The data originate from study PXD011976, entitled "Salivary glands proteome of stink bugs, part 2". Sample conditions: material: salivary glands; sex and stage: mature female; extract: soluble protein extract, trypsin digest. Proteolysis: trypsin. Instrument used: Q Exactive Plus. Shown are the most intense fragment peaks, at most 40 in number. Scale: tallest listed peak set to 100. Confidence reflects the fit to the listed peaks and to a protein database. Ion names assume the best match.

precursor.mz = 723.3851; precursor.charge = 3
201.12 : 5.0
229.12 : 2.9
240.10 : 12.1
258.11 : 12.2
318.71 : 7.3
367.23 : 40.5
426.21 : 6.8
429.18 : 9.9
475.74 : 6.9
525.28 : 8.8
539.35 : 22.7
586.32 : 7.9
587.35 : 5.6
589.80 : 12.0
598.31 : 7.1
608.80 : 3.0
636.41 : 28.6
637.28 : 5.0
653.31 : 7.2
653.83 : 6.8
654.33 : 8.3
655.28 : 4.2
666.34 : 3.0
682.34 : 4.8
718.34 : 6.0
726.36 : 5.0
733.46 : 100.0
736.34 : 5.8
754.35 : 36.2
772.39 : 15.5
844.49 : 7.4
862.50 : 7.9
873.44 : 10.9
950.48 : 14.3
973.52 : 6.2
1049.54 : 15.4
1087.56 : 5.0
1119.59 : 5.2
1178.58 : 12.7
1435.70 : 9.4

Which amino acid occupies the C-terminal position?
That is lysine (K).

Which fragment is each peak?
y5 = 539.35, y6 +P = 636.41, y6++ = 318.71, y7 +P = 733.46, y7++ = 367.23, y8 +E = 862.50, b6 = 655.28, b7 +V = 754.35, b8++ +P = 426.21, b9 +V = 950.48, b9++ = 475.74, b10 +V = 1049.54, b10++ = 525.28, b11 +E = 1178.58, b11++ = 589.80, b12++ +Q = 653.83, b13++ +E = 718.34, y8-H2O = 844.49, b6-H2O = 637.28, b7-H2O = 736.34, a7 = 726.36, internal-VE-CO = 201.12, internal-VE = 229.12, internal-EQ-H2O = 240.10, internal-EQ = 258.11, internal-PPPPVV = 587.35, internal-PSMTHV = 653.31, internal-PVVEQE = 682.34, b12++ isotope = 654.33

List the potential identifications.
TPSMTHVPVVEQEPPPPVVK
Reliability: confident, 99%
Could also be: -

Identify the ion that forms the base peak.
Assignment for m/z 733.46: y7, i.e. the last 7 residues (PPPPVVK), charge 1+.

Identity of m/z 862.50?
It is y8 at m/z 862.50: the last 8 residues (EPPPPVVK), charge 1+.

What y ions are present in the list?
y5, y6, y7 and y8.

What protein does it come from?
Uncharacterized protein (NEZAVI_LOCUS5994, A0A9P0MLB3), residues 1350 to 1369.